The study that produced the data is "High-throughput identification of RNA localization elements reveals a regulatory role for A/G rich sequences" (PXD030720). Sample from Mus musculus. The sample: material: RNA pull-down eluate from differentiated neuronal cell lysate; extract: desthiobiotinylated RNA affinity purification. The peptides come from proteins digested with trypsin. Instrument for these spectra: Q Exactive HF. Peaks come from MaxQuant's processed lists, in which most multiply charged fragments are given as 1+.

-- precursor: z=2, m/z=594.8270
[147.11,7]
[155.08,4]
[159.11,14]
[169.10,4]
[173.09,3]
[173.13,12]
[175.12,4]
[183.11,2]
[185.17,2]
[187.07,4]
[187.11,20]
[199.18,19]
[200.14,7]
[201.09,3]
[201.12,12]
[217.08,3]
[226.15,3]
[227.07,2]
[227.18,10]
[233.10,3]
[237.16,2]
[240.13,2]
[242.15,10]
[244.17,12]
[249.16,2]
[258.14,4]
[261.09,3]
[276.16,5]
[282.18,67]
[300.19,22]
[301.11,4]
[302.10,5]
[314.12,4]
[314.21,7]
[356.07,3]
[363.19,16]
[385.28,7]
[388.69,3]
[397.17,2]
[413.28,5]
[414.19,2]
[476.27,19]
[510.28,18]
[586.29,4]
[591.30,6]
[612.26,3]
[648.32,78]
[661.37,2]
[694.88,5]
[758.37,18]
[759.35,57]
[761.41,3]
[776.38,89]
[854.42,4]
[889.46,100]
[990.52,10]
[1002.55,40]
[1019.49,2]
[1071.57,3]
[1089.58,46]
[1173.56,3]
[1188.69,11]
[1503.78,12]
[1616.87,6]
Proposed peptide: VSLLQGDLSEK
Posterior probability: 99%
Competing matches: nothing close
Explained intensity: 82%; Bonds covered: 10 of 10; Source protein: ELKS/Rab6-interacting/CAST family member 1 (Erc1, Q99MI1); Taxon: Mus musculus; Order not shown by the fragments: none
What each peak is:
[147.11,7] "y1"
[155.08,4] "?"
[159.11,14] "a2"
[169.10,4] "b2-H2O"
[173.09,3] "?"
[173.13,12] "int. SL-CO"
[175.12,4] "?"
[183.11,2] "int. SL-H2O"
[185.17,2] "?"
[187.07,4] "?"
[187.11,20] "b2"
[199.18,19] "int. LL-CO"
[200.14,7] "?"
[201.09,3] "?"
[201.12,12] "int. SL"
[217.08,3] "int. SE"
[226.15,3] "?"
[227.07,2] "?"
[227.18,10] "int. LL"
[233.10,3] "?"
[237.16,2] "?"
[240.13,2] "?"
[242.15,10] "int. LQ"
[244.17,12] "?"
[249.16,2] "?"
[258.14,4] "y2-H2O"
[261.09,3] "?"
[276.16,5] "y2"
[282.18,67] "b3-H2O"
[300.19,22] "b3"
[301.11,4] "int. QGD"
[302.10,5] "?"
[314.12,4] "?"
[314.21,7] "int. SLL"
[356.07,3] "?"
[363.19,16] "y3"
[385.28,7] "a4"
[388.69,3] "y7^2"
[397.17,2] "?"
[413.28,5] "b4"
[414.19,2] "?"
[476.27,19] "y4"
[510.28,18] "?"
[586.29,4] "?"
[591.30,6] "y5"
[612.26,3] "?"
[648.32,78] "y6"
[661.37,2] "?"
[694.88,5] "?"
[758.37,18] "y7-H2O"
[759.35,57] "y7-NH3"
[761.41,3] "?"
[776.38,89] "y7"
[854.42,4] "?"
[889.46,100] "y8"
[990.52,10] "?"
[1002.55,40] "y9"
[1019.49,2] "?"
[1071.57,3] "y10-H2O"
[1089.58,46] "y10"
[1173.56,3] "?"
[1188.69,11] "?"
[1503.78,12] "?"
[1616.87,6] "?"